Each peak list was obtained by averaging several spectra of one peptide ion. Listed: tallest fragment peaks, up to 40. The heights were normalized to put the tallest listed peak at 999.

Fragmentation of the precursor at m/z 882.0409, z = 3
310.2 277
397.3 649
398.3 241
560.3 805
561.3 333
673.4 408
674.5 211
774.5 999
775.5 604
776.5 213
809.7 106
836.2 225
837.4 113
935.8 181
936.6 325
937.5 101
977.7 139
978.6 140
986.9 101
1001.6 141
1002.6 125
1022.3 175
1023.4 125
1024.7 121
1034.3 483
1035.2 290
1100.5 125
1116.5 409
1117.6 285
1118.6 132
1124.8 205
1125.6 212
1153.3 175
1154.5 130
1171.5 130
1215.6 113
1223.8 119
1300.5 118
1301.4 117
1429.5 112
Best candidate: SLPGES(+79.97)EEMMEEVDQVTLYSYK
ID confidence: 60%
Other possibilities: S(+79.97)LPGESEEMMEEVDQVTLYSYK (prob. 35%)
Too few site-determining ions to place the modification firmly.
Ion assignments for the leading candidate: 310.2 [y2], 397.3 [y3], 560.3 [y4], 673.4 [y5], 774.5 [y6], 1001.6 [y8], 1116.5 [y9], 1215.6 [y10], 1171.5 [b10], 1300.5 [b11], 1429.5 [b12], 935.8 [b16^2], 986.9 [b17^2], 1022.3 [b9-H2O], 837.4 [b15-H3PO4^2], 977.7 [b17-H2O^2], 1034.3 [b18-H2O^2], 398.3 [y3+i], 561.3 [y4+i], 674.5 [y5+i], 775.5 [y6+i], 1023.4 [b9-H2O+i], 1117.6 [y9+i], 1301.4 [b11+i]

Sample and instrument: The biological source of the sample is Plasmodium falciparum. MS/MS fragmentation: CID. MS2 resolution: low (0.5 m/z tolerance).